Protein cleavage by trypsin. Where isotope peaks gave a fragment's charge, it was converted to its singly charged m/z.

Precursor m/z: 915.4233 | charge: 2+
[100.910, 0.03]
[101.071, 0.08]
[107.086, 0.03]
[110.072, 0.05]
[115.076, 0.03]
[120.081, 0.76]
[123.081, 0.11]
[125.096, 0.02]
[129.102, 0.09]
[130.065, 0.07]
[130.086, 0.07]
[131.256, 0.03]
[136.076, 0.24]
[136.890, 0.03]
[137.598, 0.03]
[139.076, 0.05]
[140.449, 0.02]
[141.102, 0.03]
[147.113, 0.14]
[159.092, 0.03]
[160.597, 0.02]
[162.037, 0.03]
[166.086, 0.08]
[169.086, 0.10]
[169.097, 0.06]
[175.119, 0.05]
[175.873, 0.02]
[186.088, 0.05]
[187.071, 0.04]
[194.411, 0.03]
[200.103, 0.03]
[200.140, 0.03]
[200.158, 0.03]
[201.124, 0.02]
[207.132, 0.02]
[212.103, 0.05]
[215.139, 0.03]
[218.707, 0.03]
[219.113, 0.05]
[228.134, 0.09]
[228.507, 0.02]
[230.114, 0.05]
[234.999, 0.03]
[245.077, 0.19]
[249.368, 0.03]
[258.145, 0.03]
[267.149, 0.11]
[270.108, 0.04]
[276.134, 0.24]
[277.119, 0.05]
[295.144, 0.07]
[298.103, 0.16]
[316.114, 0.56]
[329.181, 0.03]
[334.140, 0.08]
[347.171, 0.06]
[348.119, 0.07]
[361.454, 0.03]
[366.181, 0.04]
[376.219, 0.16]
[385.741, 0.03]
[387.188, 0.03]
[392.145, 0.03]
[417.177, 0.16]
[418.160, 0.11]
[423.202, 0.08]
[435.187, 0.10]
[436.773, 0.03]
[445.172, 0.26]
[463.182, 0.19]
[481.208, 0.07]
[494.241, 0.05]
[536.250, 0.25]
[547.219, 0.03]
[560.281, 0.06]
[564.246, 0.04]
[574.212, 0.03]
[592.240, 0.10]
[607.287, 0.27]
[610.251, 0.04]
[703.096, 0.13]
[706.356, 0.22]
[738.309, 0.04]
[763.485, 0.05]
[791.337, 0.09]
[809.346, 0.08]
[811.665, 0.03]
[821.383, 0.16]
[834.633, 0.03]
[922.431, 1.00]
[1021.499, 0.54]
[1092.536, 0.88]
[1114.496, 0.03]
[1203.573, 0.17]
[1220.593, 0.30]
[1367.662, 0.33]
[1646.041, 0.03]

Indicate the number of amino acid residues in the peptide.
16 amino acid residues.

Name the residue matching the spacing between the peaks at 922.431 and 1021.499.
The interval measures 99.068 and matches valine (V), residue mass 99.068.

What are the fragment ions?
mz,ion
147.113,y1 +K
376.219,y3 +TQ
536.250,y4 +C[Carbamidomethyl]
607.287,y5 +A
706.356,y6 +V
821.383,y7 +D
922.431,y8 +T
1021.499,y9 +V
1092.536,y10 +A
1220.593,y11 +Q
1367.662,y12 +F
245.077,b2 +ED
316.114,b3 +A
463.182,b4 +F
610.251,b5 +F
738.309,b6 +Q
809.346,b7 +A
129.102,y1-H2O
130.086,y1-NH3
258.145,y2-NH3
1203.573,y11-NH3
298.103,b3-H2O
445.172,b4-H2O
592.240,b5-H2O
791.337,b7-H2O
435.187,a4
187.071,internal DA
200.103,internal QA
201.124,internal VT
212.103,internal TQ-H2O
219.113,internal AF
230.114,internal TQ
267.149,internal FF-CO
276.134,internal FQ
295.144,internal FF
334.140,internal DAF
347.171,internal FQA
366.181,internal AFF
387.188,internal AVTD
423.202,internal FFQ
481.208,internal DAFF
494.241,internal AFFQ
101.071,imm. Q
120.081,imm. F

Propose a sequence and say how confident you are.
EDAFFQAVTDVAC[Carbamidomethyl]TQK - very high, 99%

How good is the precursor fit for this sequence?
Since the calculated m/z is 915.4224, the error works out to +1.0 ppm.

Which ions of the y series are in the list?
y1, y3, y4, y5, y6, y7, y8, y9, y10, y11 and y12.

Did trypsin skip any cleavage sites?
No missed cleavages.

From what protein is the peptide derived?
Acetyl-CoA carboxylase 1 isoform X1 (LOC107789614, A0A1S3ZRL0, Nicotiana tabacum), residues 1652 to 1667; it is shared, with other genes numbering 1.